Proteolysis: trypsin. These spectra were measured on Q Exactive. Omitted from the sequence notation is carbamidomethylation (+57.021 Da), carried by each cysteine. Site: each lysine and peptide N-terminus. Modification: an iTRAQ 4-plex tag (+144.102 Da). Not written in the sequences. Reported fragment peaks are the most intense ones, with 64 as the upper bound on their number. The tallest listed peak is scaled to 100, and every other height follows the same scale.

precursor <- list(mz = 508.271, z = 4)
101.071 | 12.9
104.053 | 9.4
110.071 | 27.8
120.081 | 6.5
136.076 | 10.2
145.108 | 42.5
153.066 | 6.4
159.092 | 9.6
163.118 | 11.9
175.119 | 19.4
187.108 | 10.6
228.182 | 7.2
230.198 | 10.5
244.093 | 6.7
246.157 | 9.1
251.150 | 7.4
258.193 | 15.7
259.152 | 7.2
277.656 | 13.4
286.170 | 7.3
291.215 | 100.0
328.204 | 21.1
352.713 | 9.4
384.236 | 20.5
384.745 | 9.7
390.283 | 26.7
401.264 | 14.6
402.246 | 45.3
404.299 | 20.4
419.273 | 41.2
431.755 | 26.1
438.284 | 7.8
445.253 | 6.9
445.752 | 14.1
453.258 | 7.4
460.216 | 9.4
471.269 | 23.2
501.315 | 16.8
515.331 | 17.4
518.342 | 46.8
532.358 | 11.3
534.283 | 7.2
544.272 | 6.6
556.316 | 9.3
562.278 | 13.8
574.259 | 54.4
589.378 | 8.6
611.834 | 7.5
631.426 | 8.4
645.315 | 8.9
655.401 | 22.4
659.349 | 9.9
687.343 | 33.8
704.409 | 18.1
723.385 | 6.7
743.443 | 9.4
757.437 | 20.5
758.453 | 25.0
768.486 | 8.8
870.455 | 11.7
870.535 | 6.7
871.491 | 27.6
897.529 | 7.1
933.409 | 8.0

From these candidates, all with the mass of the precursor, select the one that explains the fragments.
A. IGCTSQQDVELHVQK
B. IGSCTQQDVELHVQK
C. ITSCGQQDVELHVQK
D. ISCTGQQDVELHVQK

The peptide is IGSCTQQDVELHVQK (B). Matches among the b and y ions: 10 for A, 12 for B, 10 for C and 10 for D.

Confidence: 99%
Fragment ions:
101.071,Q immonium
110.071,H immonium
145.108,cleaved tag
230.198,a1+
244.093,int(QD)
251.150,int(LH)
258.193,b1+
291.215,y1+
328.204,y4++
384.236,b3-H2O+
384.745,y5++
401.264,y2-H2O+
402.246,b3+
419.273,y2+
501.315,y3-NH3+
518.342,y3+
534.283,a4+
544.272,b4-H2O+
556.316,y8++
562.278,b4+
611.834,y9-NH3++
645.315,b5-H2O+
655.401,y4+
768.486,y5+
897.529,y6+